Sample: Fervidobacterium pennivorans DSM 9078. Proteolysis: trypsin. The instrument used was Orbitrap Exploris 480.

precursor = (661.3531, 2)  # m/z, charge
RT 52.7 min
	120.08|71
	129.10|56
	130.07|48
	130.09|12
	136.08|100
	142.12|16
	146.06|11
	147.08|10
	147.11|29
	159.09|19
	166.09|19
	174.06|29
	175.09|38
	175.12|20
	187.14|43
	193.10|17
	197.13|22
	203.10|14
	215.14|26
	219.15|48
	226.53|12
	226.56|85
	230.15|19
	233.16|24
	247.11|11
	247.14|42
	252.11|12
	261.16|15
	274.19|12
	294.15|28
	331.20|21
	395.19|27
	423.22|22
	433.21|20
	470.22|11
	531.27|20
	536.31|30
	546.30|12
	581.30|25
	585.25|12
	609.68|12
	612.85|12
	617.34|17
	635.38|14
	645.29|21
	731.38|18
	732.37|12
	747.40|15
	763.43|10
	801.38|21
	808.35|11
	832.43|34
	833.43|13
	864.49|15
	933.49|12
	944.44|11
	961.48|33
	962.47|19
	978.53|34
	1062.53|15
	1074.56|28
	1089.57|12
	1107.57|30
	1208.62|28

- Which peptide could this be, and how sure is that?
  ITENTQVLFEK (prob. 99%)

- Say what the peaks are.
  120.08 imm F | 129.10 y1-H2O | 187.14 a2 | 978.53 y8 | 536.31 y4 | 1107.57 y9 | 147.11 y1 | 1208.62 y10 | 215.14 b2 | 197.13 b2-H2O | 423.22 y3 | 864.49 y7 | 635.38 y5 | 1089.57 y9-H2O | 130.09 y1-NH3 | 763.43 y6

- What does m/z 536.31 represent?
  The peak at m/z 536.31 is the ion y4, which here means the last 4 residues (LFEK), charge 1+.